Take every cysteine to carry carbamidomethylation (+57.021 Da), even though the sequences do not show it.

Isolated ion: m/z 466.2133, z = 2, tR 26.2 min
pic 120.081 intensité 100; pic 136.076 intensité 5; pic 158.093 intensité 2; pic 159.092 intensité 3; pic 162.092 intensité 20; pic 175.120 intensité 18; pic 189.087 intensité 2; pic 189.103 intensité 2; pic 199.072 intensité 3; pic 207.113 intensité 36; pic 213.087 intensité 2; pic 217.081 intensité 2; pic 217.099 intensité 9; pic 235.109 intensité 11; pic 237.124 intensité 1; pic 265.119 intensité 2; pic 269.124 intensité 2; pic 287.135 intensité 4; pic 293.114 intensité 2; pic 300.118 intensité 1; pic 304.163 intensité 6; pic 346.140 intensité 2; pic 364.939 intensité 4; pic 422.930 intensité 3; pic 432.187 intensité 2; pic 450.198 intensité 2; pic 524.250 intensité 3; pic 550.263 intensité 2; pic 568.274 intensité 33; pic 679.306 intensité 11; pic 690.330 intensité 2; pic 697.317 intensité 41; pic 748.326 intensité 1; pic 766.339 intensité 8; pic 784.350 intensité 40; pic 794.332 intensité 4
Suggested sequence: FSETYER
Match confidence: 99%
Chemical formula: C41H58N10O15
Calculated mass: 930.4083 Da
Explained intensity: 88%
Bond coverage: 5 of 6
Observed mass: 930.412 Da
Annotation: y1 at 175.12 | y2 at 304.16 | y4 at 568.27 | y5 at 697.32 | y6 at 784.35 | b2 at 235.11 | y1-NH3 at 158.09 | y2-NH3 at 287.14 | y3-NH3 at 450.20 | y4-H2O at 550.26 | y5-H2O at 679.31 | y6-H2O at 766.34 | b2-H2O at 217.10 | b3-H2O at 346.14 | a2 at 207.11 | int SE-CO at 189.09 | int SE-H2O at 199.07 | int SE at 217.08 | int TY-CO at 237.12 | int TY at 265.12 | int YE at 293.11 | imm F at 120.08 | imm Y at 136.08

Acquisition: The sample was obtained from Homo sapiens. Spectra were acquired by HCD fragmentation.